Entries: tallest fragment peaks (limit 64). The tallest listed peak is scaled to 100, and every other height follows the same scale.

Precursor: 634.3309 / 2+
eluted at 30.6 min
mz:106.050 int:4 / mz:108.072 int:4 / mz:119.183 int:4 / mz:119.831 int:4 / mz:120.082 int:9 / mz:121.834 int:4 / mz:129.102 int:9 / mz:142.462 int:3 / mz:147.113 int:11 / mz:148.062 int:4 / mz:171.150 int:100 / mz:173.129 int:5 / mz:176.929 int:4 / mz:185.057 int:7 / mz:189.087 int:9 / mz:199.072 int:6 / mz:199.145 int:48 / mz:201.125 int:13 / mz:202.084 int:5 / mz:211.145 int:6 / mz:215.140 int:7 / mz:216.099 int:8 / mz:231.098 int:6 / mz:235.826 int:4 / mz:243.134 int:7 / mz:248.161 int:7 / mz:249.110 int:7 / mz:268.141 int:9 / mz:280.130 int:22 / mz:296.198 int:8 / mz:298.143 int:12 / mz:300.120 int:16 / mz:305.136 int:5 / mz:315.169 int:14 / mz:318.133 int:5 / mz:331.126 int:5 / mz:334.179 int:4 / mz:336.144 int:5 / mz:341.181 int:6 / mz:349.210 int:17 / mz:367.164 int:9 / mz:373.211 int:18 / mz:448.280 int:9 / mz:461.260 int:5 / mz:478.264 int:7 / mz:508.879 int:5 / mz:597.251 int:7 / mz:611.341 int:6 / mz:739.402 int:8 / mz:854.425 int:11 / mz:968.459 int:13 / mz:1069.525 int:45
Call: VVTNDQYVTTK [firm]
PTMs: none; Theoretical neutral mass: 1266.6456 Da; Precursor mass error: +1.3 ppm; Source protein: peptidylprolyl isomerase (AXG93_3678s1060, A0A176W7Y0); Protein positions: 149-159; Residues the ladder does not order: none
Matched peaks: 129.102: y1-H2O+ | 147.113: y1+ | 171.150: a2+ | 173.129: internal VT-CO | 199.145: b2+ | 201.125: internal VT | 216.099: internal TN | 248.161: y2+ | 315.169: internal VTN | 331.126: internal TND | 349.210: y3+ | 448.280: y4+ | 611.341: y5+ | 739.402: y6+ | 854.425: y7+ | 968.459: y8+ | 1069.525: y9+

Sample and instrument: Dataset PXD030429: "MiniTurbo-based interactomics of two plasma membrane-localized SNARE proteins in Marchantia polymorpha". The sample is from Marchantia polymorpha. For digestion, trypsin was used. Instrument: Q Exactive; fragmentation: HCD.